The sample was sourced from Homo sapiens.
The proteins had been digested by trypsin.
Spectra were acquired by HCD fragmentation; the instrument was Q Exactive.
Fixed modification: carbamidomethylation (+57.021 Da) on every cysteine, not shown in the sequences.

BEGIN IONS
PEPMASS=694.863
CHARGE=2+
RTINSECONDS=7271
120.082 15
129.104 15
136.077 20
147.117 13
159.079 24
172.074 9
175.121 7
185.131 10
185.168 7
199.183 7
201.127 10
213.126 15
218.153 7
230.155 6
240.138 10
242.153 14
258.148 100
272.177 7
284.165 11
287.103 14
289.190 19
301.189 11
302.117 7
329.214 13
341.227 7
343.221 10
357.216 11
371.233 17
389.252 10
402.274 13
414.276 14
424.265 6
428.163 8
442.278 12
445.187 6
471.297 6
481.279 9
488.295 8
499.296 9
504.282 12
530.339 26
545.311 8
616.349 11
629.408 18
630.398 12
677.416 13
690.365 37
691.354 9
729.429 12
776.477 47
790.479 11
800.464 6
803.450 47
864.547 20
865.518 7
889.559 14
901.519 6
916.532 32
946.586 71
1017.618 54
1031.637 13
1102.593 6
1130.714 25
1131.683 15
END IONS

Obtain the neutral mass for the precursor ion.
1387.711 Da, which is the difference m/z − 1.00728 multiplied by 2.

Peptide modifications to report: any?
The answer is no.

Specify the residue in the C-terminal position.
Arginine, R.

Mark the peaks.
172.074 is b_2+, 175.121 is y_1+, 287.103 is b_3+, 389.252 is y_3+, 504.282 is y_4+, 690.365 is y_5+, 803.450 is y_6+, 916.532 is y_7+

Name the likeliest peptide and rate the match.
* GNDWLIWDITR, probability 0.99

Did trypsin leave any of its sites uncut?
There are none.

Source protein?
Nucleoporin Nup37 (NUP37, Q8NFH4), residues 229 to 239.

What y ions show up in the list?
y1, y3, y4, y5, y6 and y7.